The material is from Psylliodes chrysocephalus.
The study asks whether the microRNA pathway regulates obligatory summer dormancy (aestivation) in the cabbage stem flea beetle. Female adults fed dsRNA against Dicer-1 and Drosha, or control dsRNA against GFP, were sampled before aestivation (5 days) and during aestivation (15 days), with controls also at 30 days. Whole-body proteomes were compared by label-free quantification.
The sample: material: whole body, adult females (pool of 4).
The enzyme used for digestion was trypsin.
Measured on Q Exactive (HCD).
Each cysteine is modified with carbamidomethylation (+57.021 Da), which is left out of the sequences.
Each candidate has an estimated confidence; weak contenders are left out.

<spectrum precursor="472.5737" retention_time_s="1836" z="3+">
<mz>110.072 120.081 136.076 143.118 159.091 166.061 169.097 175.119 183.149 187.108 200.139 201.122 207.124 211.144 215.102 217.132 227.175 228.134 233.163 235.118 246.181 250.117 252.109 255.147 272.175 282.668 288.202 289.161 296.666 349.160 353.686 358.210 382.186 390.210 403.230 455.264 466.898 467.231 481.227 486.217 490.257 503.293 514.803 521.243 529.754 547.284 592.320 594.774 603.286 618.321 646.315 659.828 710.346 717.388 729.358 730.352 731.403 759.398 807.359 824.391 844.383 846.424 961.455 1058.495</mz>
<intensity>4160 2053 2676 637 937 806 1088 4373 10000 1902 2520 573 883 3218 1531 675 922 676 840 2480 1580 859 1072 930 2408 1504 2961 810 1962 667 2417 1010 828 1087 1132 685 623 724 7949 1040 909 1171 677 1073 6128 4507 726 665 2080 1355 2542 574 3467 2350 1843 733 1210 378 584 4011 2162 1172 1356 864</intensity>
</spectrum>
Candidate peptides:
  PIFPHNYGSLDR [near certain, 99%]
PTMs: none
Elemental formula: C65H94N18O18
Calculated mass: 1414.6993 Da
Mass error: -0.1 ppm
Intensity explained: 65%
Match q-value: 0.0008
Protein match: Myofilin (PSYICH_LOCUS15409, A0A9P0D7X3)
Protein's organism: Psylliodes chrysocephalus
Neutral mass: 1414.699 Da
Order taken from the database: L10-D11
Identified fragments: a2 at 183.149, y8++ at 481.227, y9++ at 529.754, y5 at 547.284, y1 at 175.119, immonium H at 110.072, y7 at 824.391, y6 at 710.346, b2 at 211.144, immonium Y at 136.076, int PH at 235.118, b6++ at 353.686, y10++ at 603.286, immonium F at 120.081, b5++ at 296.666, y8 at 961.455, y3 at 403.230, y9-NH3++ at 521.243, int HN at 252.109, b3 at 358.210, y4 at 490.257, int PH-CO at 207.124, y9 at 1058.495, int FPH at 382.186, b5 at 592.320, parent-NH3+++ iso1 at 467.231, b4 at 455.264, int PHN at 349.160, y10-NH3++ at 594.774, parent-NH3+++ at 466.898, y7-NH3 at 807.359, y11++ at 659.828, int SL at 201.122